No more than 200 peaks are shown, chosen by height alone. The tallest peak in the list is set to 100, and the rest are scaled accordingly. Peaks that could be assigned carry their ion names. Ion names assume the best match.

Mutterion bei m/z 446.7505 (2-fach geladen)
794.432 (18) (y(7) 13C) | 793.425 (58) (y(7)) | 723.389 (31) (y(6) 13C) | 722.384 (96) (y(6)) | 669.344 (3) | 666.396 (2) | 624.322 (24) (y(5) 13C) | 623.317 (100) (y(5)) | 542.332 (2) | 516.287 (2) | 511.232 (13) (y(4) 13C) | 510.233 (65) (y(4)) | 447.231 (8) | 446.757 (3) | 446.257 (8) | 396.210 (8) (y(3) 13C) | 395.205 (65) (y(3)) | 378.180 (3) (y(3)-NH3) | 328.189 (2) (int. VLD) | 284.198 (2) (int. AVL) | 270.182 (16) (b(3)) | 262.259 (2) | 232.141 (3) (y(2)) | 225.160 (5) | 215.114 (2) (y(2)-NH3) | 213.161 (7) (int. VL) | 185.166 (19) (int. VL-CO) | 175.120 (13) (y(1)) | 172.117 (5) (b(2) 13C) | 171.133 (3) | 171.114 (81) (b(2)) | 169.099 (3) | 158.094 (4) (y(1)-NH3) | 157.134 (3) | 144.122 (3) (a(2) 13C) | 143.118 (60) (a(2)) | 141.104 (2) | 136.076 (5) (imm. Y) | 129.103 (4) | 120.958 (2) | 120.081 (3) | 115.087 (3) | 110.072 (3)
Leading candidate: VAVLDYGR (confident)
PTMs: none | Theoretical neutral mass: 891.4814 Da | Precursor error: +5.6 ppm | Explained intensity: 92% | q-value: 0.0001 | Observed mass: 891.486 Da

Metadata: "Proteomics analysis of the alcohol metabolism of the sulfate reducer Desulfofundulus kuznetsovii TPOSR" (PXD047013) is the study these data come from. The material is from Desulfofundulus sp. TPOSR. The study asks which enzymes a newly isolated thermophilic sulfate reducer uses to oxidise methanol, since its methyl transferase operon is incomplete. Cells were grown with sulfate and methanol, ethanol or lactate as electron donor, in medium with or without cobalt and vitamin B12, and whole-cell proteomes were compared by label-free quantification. Recorded for this sample: strain: TPOSR (DSM 110707); genome: GCF_011393055.1; material: cells; treatment: lactate (20 mM) as electron donor; time: mid-exponential phase. Protein cleavage by trypsin. Instrument used: Orbitrap Exploris 480. Fragmentation used: HCD.